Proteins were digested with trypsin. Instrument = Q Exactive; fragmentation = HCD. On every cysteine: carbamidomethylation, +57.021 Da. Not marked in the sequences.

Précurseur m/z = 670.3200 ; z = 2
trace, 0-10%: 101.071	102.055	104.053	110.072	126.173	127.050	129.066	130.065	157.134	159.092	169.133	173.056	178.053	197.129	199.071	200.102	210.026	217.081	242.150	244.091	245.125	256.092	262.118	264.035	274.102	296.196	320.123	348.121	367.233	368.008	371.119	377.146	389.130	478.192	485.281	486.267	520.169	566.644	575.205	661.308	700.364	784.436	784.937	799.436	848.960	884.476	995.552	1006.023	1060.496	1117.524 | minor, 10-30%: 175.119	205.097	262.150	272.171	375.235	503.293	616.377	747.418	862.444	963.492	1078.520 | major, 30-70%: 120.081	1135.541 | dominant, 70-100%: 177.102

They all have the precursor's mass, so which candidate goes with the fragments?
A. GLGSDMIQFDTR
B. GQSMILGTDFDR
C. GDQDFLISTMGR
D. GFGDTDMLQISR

D (GFGDTDMLQISR). How many b and y ions does each candidate match? 1 for A, 1 for B, 2 for C and 14 for D.

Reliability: firm
Fragment ions: 177.102 a(2); 120.081 imm F; 1135.541 y(10); 205.097 b(2); 963.492 y(8); 862.444 y(7); 503.293 y(4); 616.377 y(5); 747.418 y(6); 262.150 y(2); 375.235 y(3); 175.119 y(1); 1078.520 y(9); 262.118 b(3); 1117.524 y(10)-H2O; 377.146 b(4); 274.102 int(GDT); 217.081 int(DT); 173.056 int(GD); 320.123 int(FGD); 478.192 b(5); 575.205 b(6)-H2O; 661.308 prec-H2O(2+); 389.130 int(GDTD); 486.267 y(4)-NH3; 485.281 y(4)-H2O; 245.125 y(2)-NH3; 348.121 int(TDM); 104.053 imm M; 256.092 int(GDT-H2O); 199.071 int(DT-H2O); 242.150 int(LQ); 101.071 imm Q